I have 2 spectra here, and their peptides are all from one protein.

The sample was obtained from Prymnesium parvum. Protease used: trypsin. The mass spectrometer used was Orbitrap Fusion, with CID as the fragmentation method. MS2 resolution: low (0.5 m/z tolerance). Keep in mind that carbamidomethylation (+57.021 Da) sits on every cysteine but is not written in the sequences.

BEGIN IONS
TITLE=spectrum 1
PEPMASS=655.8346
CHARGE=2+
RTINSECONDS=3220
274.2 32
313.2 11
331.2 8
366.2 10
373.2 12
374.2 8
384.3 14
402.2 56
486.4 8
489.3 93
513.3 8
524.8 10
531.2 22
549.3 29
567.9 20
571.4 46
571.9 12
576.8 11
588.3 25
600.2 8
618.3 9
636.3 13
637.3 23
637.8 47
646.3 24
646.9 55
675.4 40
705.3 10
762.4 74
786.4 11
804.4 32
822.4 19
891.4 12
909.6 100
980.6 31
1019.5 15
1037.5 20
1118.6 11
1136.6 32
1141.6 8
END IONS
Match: ASTAAFSSVSQVR (confidence 99%)
Fragment ions:
- y(8), 909.6
- y(4), 489.3
- y(7), 762.4
- y(3) or b(5), 402.2
- precursor-H2O^2+, 646.9
- y(6), 675.4
- y(2), 274.2
- b(9)-H2O, 804.4
- b(12), 1136.6
- y(9), 980.6
- b(6), 549.3
- y(5), 588.3
- b(6)-H2O, 531.2
- y(11)-H2O^2+, 567.9
- b(11), 1037.5
- b(9), 822.4
- b(11)-H2O, 1019.5
- y(3)-H2O or b(5)-H2O, 384.3
- b(7), 636.3
- b(10)-H2O, 891.4
- y(11)^2+, 576.8
- b(12)-H2O, 1118.6
- b(4)-H2O, 313.2
- b(8)-H2O, 705.3
- b(7)-H2O, 618.3
- b(4), 331.2

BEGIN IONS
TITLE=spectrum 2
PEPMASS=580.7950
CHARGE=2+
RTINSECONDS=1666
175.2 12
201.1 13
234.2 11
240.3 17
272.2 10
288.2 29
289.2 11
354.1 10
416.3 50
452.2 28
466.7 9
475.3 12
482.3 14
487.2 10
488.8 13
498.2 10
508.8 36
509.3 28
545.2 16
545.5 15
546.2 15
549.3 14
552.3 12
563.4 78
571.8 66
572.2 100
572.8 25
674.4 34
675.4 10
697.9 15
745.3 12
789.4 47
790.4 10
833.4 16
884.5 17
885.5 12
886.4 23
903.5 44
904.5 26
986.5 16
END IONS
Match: GSLNDEEKLR (confidence 99%)
Fragment ions:
- precursor-H2O^2+, 572.2
- y(3), 416.3
- y(6), 789.4
- y(7), 903.5
- y(8)^2+, 508.8
- y(5), 674.4
- y(2), 288.2
- y(7)^2+, 452.2
- y(7) isotope, 904.5
- y(7)-NH3, 886.4
- b(9), 986.5
- y(9)^2+, 552.3
- b(7), 745.3
- y(1), 175.2
- y(6) isotope, 790.4
- b(4)-H2O, 354.1
- b(5), 487.2
- y(5) isotope, 675.4

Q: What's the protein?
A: Alanine--tRNA ligase (AB1Y20_018732, A0AB34JSZ8).

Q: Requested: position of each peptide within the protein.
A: ASTAAFSSVSQVR (112-124), GSLNDEEKLR (734-743).

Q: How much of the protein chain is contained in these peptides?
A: A total of 23 of 1061 residues (2%).